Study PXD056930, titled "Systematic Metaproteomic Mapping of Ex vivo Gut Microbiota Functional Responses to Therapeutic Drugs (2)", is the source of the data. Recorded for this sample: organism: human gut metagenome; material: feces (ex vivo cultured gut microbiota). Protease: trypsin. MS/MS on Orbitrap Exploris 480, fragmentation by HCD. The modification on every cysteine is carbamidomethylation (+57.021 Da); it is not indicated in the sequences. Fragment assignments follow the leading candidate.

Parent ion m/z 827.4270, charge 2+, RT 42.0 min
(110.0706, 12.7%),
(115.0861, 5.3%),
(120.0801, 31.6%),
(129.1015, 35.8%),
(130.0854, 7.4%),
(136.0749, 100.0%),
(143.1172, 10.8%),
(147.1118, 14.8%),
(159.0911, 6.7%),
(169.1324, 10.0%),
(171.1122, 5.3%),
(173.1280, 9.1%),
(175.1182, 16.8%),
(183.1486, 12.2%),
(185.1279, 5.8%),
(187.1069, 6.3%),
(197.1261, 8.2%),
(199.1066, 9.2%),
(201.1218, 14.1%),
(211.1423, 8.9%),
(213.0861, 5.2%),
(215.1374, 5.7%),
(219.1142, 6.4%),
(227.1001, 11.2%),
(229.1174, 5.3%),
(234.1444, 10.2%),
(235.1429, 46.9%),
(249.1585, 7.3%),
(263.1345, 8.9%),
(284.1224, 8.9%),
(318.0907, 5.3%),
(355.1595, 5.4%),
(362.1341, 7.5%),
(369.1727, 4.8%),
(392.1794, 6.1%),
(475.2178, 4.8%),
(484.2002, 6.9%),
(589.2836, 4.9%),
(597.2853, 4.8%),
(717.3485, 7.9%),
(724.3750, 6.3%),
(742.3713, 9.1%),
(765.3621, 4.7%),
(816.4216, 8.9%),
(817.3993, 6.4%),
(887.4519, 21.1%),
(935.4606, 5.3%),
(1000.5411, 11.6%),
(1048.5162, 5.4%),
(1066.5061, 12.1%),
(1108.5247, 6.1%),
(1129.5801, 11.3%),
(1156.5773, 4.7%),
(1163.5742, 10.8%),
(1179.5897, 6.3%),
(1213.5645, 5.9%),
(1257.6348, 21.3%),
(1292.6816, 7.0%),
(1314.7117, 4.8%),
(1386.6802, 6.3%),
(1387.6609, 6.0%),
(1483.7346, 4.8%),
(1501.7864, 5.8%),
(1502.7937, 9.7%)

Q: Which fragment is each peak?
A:
y1: 175.12
y6: 717.35
y7: 816.42
y8: 887.45
y9: 1000.54
y10: 1129.58
y12: 1257.63
y13: 1386.68
y14: 1483.73
y14^2: 742.37
b2: 171.11
b11-NH3: 1048.52
a2: 143.12
internal-PEG: 284.12
internal-PEGA: 355.16
internal-PEGAE: 484.20
internal-PEGAEI: 597.29

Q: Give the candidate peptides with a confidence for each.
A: GLPEGAEIAVQLEGDR
Certainty: 0.99
Also possible: none in contention

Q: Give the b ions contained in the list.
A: b2.

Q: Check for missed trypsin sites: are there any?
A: None were missed.

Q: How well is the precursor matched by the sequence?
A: Error in ppm: +1.5 (calculated m/z 827.4258).

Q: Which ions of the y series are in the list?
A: y1, y6, y7, y8, y9, y10, y12, y13 and y14.